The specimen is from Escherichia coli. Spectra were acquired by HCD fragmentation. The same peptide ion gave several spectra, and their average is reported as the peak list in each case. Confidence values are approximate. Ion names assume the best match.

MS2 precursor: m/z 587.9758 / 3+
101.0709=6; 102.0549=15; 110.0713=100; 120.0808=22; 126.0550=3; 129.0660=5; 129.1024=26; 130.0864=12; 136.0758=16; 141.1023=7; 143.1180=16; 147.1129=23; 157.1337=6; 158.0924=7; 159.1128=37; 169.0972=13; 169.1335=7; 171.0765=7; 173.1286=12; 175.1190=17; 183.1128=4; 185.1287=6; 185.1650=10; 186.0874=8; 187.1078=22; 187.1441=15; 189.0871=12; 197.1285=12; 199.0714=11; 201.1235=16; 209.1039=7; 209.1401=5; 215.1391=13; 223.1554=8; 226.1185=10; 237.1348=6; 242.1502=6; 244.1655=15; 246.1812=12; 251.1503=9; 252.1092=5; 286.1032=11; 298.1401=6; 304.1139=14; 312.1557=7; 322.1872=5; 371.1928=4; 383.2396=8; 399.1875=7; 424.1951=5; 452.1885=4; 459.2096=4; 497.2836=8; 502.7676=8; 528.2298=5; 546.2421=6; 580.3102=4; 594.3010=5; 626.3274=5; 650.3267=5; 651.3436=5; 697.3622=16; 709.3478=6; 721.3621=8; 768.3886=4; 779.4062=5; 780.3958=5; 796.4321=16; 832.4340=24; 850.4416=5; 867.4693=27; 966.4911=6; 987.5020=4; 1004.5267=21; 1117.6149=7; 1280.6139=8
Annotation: 147.1129 -> y1 | 246.1812 -> y2 | 383.2396 -> y3 | 497.2836 -> y4 | 626.3274 -> y5 | 697.3622 -> y6 | 796.4321 -> y7 | 867.4693 -> y8 | 1004.5267 -> y9 | 502.7676 -> y9++ | 1117.6149 -> y10 | 187.1078 -> b2 | 966.4911 -> b9 | 129.1024 -> y1-H2O | 130.0864 -> y1-NH3 | 779.4062 -> y7-NH3 | 850.4416 -> y8-NH3 | 987.5020 -> y9-NH3 | 169.0972 -> b2-H2O | 298.1401 -> b3-H2O | 159.1128 -> a2 | 173.1286 -> int(SL-CO) | 183.1128 -> int(SL-H2O) | 201.1235 -> int(SL) | 209.1039 -> int(HA) | 209.1401 -> int(HV-CO) | 223.1554 -> int(LH-CO) | 237.1348 -> int(HV) | 242.1502 -> int(AVA) | 251.1503 -> int(LH) | 252.1092 -> int(NH) | 286.1032 -> int(SES-H2O) | 304.1139 -> int(SES) | 322.1872 -> int(LHA) | 371.1928 -> int(AVAE) | 452.1885 -> int(AENH) | 459.2096 -> int(ESLE) | 102.0549 -> Imm-E | 110.0713 -> Imm-H
Proposed sequence: VSESLELHAVAENHVK (confidence 99%)
Modified residues: none; Formula: C76H124N22O26; Monoisotopic mass: 1760.9057 Da; Protein match: Ribosomal-protein-serine acetyltransferase (rimL, P13857); Residues: 7-22